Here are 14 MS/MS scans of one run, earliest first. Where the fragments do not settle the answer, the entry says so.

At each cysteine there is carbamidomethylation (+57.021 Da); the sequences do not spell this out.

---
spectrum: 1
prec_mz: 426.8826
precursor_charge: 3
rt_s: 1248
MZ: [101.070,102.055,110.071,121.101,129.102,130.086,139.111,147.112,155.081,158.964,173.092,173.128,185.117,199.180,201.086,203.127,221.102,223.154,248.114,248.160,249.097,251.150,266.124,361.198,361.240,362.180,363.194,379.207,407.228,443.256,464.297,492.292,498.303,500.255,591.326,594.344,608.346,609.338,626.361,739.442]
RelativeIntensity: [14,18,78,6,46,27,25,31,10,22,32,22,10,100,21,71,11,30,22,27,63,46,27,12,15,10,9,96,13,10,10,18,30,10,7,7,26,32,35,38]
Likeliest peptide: LHNMYGALMTK
Reliability: 85%
Other contenders: anything else (prob. 15%)
Formula: C56H91N15O15S2
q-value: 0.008
Interpreted peaks: H immonium 110.071, y1-H2O 129.102, y1-NH3 130.086, y1 147.112, a2 223.154, y2 248.160, b2 251.150, y3-NH3 362.180, y3 379.207, y4 492.292

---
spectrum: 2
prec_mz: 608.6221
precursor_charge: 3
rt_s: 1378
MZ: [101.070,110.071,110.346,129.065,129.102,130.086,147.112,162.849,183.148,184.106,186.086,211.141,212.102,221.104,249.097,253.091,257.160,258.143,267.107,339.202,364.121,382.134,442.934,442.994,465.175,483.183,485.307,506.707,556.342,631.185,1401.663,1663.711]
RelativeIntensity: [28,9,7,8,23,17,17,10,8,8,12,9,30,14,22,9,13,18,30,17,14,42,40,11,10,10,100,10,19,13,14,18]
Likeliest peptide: EHDTSSGQPNNTAPLQK
Reliability: 90%
Formula: C74H118N24O30
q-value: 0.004
Interpreted peaks: Q immonium 101.070, H immonium 110.071, y1-H2O 129.102, y1-NH3 130.086, y1 147.112, int PL-CO 183.148, int PN-CO 184.106, int GQ 186.086, int PL 211.141, int PN 212.102, b2-H2O 249.097, int HD 253.091, y2-H2O 257.160, y2-NH3 258.143, b2 267.107, int PLQ 339.202, b3-H2O 364.121, b3 382.134, b4-H2O 465.175, b4 483.183, y4 485.307, y5 556.342

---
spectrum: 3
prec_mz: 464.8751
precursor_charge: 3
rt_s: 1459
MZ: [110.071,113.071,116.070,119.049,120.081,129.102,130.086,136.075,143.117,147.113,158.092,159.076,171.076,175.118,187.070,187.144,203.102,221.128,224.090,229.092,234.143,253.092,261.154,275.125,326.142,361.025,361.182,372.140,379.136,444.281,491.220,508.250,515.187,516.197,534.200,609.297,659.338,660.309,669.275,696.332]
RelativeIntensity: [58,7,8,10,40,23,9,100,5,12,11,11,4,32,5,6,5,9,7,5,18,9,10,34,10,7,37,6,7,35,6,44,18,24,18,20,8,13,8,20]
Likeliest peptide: unknown

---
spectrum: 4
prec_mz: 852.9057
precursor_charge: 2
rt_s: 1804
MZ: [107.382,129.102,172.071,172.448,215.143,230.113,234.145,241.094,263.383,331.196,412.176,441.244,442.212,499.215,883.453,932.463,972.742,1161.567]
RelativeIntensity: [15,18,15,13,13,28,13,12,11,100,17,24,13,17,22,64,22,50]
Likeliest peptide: ADGNSVTQGVDTTQPSK
Reliability: 90%
Formula: C68H113N21O30
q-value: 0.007
Interpreted peaks: y1-H2O 129.102, int GN 172.071, int TQ 230.113, y2 234.145, y3 331.196, y4-H2O 441.244, y9 932.463, y11 1161.567

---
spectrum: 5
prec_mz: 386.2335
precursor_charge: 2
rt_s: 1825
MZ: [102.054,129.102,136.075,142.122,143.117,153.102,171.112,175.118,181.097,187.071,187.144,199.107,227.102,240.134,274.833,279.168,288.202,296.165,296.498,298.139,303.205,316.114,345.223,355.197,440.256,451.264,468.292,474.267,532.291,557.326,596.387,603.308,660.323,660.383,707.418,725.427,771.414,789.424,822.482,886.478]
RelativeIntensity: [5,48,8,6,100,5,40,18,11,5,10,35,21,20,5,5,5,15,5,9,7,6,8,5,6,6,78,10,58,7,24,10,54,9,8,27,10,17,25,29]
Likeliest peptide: no confident match

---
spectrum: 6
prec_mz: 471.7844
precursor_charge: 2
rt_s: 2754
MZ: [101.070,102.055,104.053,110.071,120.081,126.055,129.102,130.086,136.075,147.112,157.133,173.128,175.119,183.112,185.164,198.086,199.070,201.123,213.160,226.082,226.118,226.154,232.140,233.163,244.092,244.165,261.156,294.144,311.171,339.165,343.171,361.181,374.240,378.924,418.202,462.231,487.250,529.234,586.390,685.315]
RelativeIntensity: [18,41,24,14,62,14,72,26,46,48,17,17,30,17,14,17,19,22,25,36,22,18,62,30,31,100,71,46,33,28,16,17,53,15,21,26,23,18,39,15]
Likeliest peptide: ENILVLNK
Reliability: 90%
Formula: C42H75N11O13
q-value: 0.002
Interpreted peaks: a1 102.055, y1-H2O 129.102, y1-NH3 130.086, y1 147.112, b2-H2O 226.082, b2 244.092, y2 261.156, b3-H2O 339.165, y3 374.240, y5 586.390

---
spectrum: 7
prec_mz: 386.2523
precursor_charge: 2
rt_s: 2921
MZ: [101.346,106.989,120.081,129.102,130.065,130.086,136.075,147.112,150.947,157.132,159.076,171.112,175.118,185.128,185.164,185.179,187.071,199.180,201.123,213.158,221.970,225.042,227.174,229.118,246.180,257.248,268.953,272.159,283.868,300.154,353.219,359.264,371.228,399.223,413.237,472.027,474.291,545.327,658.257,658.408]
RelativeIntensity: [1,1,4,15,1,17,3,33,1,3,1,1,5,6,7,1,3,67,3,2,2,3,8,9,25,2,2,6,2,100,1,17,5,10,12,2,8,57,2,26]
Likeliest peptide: LLADLVK
Reliability: 98%
Formula: C36H66N8O10
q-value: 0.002
Interpreted peaks: y1-H2O 129.102, y1-NH3 130.086, y1 147.112, int LA-CO 157.132, int AD-CO 159.076, int LA 185.128, int LV-CO 185.164, int AD 187.071, a2 199.180, int DL-CO 201.123, int LV 213.158, b2 227.174, int DL 229.118, y2 246.180, int LAD 300.154, y3 359.264, int ADLV 399.223, b4 413.237, y4 474.291, y5 545.327, y6 658.408

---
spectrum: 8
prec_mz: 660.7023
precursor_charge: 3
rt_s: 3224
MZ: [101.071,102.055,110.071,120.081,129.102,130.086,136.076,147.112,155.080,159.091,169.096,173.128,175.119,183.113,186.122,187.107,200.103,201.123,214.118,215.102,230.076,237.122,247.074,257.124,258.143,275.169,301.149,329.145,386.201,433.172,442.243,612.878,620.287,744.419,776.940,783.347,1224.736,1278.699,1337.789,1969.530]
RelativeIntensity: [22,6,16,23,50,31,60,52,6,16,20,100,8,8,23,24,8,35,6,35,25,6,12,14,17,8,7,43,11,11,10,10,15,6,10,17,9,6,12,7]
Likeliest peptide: unassigned

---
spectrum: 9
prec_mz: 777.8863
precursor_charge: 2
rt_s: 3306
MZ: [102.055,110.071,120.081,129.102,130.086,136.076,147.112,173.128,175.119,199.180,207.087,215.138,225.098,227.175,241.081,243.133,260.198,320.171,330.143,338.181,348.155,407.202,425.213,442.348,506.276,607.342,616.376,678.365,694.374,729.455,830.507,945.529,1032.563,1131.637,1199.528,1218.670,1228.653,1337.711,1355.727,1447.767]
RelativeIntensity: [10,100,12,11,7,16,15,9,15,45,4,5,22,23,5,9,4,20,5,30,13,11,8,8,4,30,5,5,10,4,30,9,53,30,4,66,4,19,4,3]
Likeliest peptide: ILEENDFSPSYIK
Reliability: 85%
Other contenders: anything else (prob. 15%)
Formula: C71H107N15O24
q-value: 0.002
Interpreted peaks: E immonium 102.055, F immonium 120.081, y1-H2O 129.102, y1-NH3 130.086, Y immonium 136.076, y1 147.112, a2 199.180, b2 227.175, y2 260.198, int PSY-H2O 330.143, int PSY 348.155, y5 607.342, y6 694.374
Looks chimeric with: SLHSVSDTLTGGLLR, 2+, precursor 778.43. Ions: y1 175.119, b3 338.181, b4 425.213, y6 616.376, y7 729.455, y8 830.507, y9 945.529, y10 1032.563, y11 1131.637, y12 1218.670, y13 1355.727

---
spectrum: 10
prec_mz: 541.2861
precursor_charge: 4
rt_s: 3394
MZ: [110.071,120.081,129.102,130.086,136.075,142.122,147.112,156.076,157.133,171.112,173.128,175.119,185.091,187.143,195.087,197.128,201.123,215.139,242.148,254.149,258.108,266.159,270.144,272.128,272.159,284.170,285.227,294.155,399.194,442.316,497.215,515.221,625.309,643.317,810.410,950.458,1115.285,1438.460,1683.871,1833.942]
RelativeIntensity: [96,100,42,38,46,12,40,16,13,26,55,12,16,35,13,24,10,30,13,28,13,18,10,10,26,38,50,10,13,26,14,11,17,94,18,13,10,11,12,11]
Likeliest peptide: LTGIAADSPSSLVGHIPFDHK
Reliability: 90%
Formula: C97H152N26O30
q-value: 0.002
Interpreted peaks: H immonium 110.071, F immonium 120.081, y1-H2O 129.102, y1-NH3 130.086, y1 147.112, int GI 171.112, int SL-CO 173.128, int SP 185.091, a2 187.143, int GH 195.087, b2-H2O 197.128, int SL 201.123, b2 215.139, int GIA 242.148, b3-H2O 254.149, int AAD 258.108, y2-H2O 266.159, b3 272.159, y2 284.170, int VGH 294.155, y3 399.194, int PFDH 497.215, y5-H2O 625.309, y5 643.317

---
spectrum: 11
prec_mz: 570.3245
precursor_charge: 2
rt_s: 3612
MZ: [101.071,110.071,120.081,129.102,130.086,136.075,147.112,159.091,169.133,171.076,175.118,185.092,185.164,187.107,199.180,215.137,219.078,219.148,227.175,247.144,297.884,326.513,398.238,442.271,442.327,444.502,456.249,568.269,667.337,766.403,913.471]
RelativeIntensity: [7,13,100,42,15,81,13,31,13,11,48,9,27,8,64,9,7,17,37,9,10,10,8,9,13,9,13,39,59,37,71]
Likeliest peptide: ILFVVYTER
Reliability: 85%
Other contenders: anything else (prob. 15%)
Formula: C55H86N12O14
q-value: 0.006
Interpreted peaks: F immonium 120.081, Y immonium 136.075, y1 175.118, a2 199.180, int FV-CO 219.148, b2 227.175, int FV 247.144, y4 568.269, y5 667.337, y6 766.403, y7 913.471

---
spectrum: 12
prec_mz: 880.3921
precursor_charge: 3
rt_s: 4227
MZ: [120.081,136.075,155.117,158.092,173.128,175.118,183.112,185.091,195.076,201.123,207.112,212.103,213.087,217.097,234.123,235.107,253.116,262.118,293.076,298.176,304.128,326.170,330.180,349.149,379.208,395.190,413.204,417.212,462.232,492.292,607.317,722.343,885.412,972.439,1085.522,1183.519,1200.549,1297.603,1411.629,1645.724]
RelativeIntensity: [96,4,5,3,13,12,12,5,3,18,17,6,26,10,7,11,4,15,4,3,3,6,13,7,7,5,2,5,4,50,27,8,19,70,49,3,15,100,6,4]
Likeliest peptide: not identified
Part of the spectrum fits: ISFNPDISYDDLGFR, 2+, precursor 879.92. Ions: y1 175.118, b2 201.123, y3 379.208, b4 462.232, y4 492.292, y5 607.317, y6 722.343, y7 885.412, y8 972.439, y9 1085.522, y10 1200.549, y11 1297.603

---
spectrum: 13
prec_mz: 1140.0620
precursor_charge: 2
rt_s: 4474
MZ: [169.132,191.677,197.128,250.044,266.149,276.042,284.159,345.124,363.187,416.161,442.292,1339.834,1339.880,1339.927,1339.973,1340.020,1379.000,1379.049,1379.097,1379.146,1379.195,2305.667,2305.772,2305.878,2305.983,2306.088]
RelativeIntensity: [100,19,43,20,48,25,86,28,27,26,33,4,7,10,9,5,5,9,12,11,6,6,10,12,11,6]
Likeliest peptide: no reliable match

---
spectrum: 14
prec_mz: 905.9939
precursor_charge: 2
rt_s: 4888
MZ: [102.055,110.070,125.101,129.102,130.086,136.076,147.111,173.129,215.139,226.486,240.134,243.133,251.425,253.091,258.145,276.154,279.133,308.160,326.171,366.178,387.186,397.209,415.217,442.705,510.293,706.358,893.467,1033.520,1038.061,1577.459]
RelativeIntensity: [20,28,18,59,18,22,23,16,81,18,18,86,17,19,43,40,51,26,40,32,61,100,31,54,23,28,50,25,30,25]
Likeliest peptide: EITALLHDIVTSIEEK
Reliability: 90%
Formula: C80H135N19O28
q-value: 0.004
Interpreted peaks: a1 102.055, H immonium 110.070, y1-H2O 129.102, y1-NH3 130.086, y1 147.111, a2 215.139, b2 243.133, int HD 253.091, y2-H2O 258.145, y2 276.154, b3-H2O 326.171, int LHD 366.178, y3-H2O 387.186, b4-H2O 397.209, b4 415.217, b5-H2O 510.293, y6 706.358, b8 893.467

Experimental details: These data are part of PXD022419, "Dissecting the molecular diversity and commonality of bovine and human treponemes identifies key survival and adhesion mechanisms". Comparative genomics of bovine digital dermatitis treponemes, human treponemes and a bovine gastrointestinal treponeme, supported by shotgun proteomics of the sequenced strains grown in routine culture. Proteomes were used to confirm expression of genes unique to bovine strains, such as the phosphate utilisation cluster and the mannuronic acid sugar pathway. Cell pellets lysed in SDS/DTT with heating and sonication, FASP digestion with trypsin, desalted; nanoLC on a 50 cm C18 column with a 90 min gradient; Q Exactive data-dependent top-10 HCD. Digested with trypsin. Spectrometer: Q Exactive.